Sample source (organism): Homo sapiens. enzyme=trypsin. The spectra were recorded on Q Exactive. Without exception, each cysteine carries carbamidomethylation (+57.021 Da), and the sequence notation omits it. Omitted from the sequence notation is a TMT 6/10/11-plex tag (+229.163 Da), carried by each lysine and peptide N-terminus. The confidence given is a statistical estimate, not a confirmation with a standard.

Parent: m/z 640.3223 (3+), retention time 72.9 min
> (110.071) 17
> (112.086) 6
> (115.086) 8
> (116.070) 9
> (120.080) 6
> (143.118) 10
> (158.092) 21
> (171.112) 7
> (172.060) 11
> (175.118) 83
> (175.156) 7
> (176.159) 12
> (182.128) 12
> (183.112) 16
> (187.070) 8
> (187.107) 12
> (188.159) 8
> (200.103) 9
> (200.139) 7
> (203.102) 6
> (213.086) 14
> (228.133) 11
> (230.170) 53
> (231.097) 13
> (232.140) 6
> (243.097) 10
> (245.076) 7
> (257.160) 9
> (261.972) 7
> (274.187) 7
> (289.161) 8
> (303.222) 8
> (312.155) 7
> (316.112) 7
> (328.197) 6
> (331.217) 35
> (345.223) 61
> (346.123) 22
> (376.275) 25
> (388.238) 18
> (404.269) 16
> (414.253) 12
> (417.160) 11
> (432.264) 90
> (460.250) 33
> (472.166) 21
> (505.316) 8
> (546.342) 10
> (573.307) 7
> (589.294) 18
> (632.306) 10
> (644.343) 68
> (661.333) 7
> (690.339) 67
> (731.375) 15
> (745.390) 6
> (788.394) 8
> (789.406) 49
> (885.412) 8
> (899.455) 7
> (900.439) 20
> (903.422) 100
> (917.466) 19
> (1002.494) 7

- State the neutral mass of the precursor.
  1917.945 Da, from (m/z − 1.00728) × 3.

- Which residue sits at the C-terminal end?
  Arginine (R)

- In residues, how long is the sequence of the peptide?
  16 residues.

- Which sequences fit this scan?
  #1 TTPN[Deamidated]SGDVQVTEDAVR 98%

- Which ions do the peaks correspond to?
  112.086 → immonium R-17
143.118 → AV-28 internal
158.092 → y1-17
171.112 → AV internal
175.118 → y1
187.070 → DA internal
200.139 → VQ-28 internal
203.102 → TE-28 internal
213.086 → PN[Deamidated] internal
228.133 → VQ internal
230.170 → intact tag
231.097 → TE internal
245.076 → ED internal
257.160 → y2-17
274.187 → y2
303.222 → a1
316.112 → EDA internal
328.197 → y3-17
331.217 → b1
345.223 → y3
346.123 → TED internal
404.269 → a2
414.253 → b2-18
417.160 → TEDA internal
432.264 → b2
460.250 → y4
472.166 → PN[Deamidated]SGD internal
589.294 → y5
644.343 → b4
690.339 → y6
731.375 → b5
788.394 → b6
789.406 → y7
885.412 → b7-18
899.455 → y8-18
900.439 → y8-17
903.422 → b7
917.466 → y8
1002.494 → b8

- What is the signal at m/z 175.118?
  The peak at m/z 175.118 comes from y1, that is, the last residue (R), charge 1+.